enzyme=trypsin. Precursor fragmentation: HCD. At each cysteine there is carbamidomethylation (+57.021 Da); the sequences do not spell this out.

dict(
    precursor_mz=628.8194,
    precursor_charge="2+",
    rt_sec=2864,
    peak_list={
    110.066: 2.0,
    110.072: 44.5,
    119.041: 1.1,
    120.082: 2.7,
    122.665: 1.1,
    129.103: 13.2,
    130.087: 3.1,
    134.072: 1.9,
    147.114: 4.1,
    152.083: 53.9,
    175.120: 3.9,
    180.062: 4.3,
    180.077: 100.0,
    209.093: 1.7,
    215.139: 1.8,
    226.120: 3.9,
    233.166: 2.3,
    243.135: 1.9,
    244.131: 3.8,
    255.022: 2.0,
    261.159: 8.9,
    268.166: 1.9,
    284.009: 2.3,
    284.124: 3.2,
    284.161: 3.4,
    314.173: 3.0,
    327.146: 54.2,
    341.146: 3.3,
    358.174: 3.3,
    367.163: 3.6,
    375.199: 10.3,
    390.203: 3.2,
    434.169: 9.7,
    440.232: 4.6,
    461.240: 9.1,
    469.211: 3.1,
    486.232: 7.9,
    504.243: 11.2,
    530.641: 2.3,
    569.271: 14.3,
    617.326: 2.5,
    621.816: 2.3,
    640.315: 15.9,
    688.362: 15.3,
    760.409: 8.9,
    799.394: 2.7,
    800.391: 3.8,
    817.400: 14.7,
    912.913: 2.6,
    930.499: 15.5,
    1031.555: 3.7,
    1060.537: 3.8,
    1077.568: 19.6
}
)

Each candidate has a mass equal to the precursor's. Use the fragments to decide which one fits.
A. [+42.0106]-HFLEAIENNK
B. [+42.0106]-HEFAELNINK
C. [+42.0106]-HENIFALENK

A ([+42.0106]-HFLEAIENNK). Series b and y, matched ions: 14 for A, 4 for B and 5 for C.

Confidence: high
Identified fragments: 180.077: b1 | 327.146: b2 | 152.083: a1 | 110.072: imm(H) | 1077.568: y9 | 640.315: b5 | 930.499: y8 | 688.362: y6 | 817.400: y7 | 569.271: b4 | 129.103: y1-H2O | 504.243: y4 | 375.199: y3 | 461.240: int. FLEA | 261.159: y2 | 486.232: y4-H2O | 440.232: b3 | 147.114: y1 | 244.131: y2-NH3 | 800.391: y7-NH3 | 1060.537: y9-NH3 | 358.174: y3-NH3 | 390.203: int. FLE | 130.087: y1-NH3 | 314.173: int. LEA | 799.394: y7-H2O | 120.082: imm(F) | 617.326: y5 | 243.135: int. LE | 215.139: int. LE-CO